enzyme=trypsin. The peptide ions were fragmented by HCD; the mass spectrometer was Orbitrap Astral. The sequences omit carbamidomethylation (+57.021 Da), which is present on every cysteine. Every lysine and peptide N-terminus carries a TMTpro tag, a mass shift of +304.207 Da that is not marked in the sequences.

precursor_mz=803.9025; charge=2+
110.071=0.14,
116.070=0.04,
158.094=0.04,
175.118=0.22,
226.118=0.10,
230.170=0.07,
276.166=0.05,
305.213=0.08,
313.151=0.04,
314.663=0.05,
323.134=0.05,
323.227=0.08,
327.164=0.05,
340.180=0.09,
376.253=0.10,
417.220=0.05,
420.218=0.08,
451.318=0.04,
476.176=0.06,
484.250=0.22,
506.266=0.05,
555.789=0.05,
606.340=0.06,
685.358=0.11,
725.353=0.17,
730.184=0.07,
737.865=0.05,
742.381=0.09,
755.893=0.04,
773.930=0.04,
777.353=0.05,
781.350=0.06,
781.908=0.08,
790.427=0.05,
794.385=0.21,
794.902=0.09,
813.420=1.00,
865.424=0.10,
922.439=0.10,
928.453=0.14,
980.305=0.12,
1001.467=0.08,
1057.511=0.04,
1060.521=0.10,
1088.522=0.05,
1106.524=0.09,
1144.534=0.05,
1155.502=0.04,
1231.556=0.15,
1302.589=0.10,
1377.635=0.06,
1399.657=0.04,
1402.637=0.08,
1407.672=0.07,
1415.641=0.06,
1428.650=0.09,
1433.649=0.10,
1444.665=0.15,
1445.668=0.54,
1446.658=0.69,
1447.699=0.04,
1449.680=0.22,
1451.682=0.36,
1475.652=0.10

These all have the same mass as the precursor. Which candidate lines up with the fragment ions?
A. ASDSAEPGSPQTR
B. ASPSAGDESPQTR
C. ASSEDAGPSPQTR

C, that is, ASSEDAGPSPQTR. Matched b and y ions stand at 8 for A, 6 for B and 14 for C.

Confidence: 99%
Fragment assignments:
158.09 y1-NH3+
175.12 y1+
226.12 int(PQ)
276.17 y2+
305.21 whole tag
313.15 int(SPQ)
327.16 int(PQT)
376.25 b1+
484.25 y4-NH3+
685.36 y6+
725.35 y7-NH3+
742.38 y7+
794.39 b5+
794.90 precursor-H2O++
813.42 y8+
865.42 b6+
922.44 b7+
928.45 y9+
1001.47 b8-H2O+
1057.51 y10+
1088.52 b9-H2O+
1106.52 b9+
1144.53 y11+
1231.56 y12+
1415.64 b12-NH3+